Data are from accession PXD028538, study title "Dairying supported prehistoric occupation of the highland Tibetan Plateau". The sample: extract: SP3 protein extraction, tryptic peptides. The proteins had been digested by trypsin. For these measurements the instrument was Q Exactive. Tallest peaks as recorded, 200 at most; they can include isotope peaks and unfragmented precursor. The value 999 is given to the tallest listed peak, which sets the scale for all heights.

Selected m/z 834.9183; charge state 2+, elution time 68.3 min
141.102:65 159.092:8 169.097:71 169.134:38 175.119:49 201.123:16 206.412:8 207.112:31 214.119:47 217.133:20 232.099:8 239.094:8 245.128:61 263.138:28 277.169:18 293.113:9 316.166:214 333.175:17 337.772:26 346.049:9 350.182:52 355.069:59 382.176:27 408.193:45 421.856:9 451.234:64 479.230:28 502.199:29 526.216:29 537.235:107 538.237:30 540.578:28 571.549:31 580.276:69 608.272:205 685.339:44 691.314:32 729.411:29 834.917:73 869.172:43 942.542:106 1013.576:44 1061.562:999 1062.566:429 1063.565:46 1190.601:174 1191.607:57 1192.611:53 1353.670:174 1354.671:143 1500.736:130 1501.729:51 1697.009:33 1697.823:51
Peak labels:
175.119 y1
1061.562 y9
1190.601 y10
1353.670 y11
1500.736 y12
169.097 b2
316.166 b3
479.230 b4
608.272 b5
141.102 a2
451.234 a4
580.276 a5
834.917 precursor^2
217.133 internal PF-CO
245.128 internal PF
293.113 internal YE
408.193 internal PFY
537.235 internal PFYE
691.314 internal PFYEPG
538.237 internal PFYE M+1
1062.566 y9 M+1
1063.565 y9 M+2
1191.607 y10 M+1
1192.611 y10 M+2
1354.671 y11 M+1
1501.729 y12 M+1
First choice: APFYEPGFEELLTR (fairly high)
Modifications: none; Formula: C79H113N17O23; Theoretical neutral mass: 1667.8195 Da; Precursor mass error: +1.5 ppm; Bond coverage: 5 of 13; Observed mass: 1667.822 Da